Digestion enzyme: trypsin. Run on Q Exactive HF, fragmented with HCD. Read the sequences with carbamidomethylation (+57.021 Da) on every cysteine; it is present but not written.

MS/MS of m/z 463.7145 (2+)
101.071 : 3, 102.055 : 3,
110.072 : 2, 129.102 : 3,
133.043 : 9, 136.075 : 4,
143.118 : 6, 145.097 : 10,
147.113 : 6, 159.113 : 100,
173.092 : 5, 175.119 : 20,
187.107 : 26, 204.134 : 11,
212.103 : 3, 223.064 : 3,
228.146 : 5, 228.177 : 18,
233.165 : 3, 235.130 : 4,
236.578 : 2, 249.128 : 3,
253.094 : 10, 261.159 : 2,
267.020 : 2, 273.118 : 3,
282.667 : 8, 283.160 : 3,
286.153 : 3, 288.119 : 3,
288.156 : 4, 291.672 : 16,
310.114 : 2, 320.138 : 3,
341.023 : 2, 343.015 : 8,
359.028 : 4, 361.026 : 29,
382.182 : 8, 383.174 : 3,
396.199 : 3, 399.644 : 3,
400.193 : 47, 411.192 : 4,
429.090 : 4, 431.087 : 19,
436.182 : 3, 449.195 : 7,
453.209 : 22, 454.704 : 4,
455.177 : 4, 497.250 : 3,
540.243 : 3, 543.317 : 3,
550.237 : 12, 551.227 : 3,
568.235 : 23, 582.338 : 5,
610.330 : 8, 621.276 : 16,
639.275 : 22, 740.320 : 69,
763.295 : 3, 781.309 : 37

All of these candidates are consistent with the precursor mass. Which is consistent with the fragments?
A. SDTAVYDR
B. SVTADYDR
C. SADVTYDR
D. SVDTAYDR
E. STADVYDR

Option B. Totals of matched b and y ions: 2 for A, 8 for B, 2 for C, 4 for D and 2 for E.

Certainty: 98%
Assignments:
159.113 → a2
740.320 → y6
187.107 → b2
568.235 → y4
639.275 → y5
453.209 → y3
175.119 → y1
145.097 → int. TA-CO
173.092 → int. TA
411.192 → y7-H2O++
288.156 → b3
136.075 → Y immonium
454.704 → p-H2O++
320.138 → y5++
288.119 → int. TAD
436.182 → y3-NH3
273.118 → y2-NH3